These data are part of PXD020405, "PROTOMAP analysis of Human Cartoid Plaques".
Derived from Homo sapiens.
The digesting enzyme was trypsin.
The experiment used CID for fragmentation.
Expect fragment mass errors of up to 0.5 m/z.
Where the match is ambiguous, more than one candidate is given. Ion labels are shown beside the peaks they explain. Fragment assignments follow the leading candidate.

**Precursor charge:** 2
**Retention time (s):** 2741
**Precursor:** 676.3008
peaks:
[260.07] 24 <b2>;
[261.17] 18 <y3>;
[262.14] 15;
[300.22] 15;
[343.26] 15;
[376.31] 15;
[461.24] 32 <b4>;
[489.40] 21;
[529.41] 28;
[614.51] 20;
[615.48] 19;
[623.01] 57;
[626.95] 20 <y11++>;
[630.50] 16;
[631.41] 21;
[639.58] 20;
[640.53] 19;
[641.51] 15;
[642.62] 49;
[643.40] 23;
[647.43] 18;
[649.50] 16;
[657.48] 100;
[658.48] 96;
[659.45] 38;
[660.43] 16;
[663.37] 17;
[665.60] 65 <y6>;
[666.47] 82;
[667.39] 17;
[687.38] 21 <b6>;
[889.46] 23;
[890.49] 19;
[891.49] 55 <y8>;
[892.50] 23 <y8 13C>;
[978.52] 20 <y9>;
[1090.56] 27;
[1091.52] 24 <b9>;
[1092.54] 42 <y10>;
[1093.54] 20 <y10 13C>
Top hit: VC(+57.02)NSPEP(+15.99)QYGGK
Certainty: 0.70
Runners-up: something unlisted (confidence 0.30)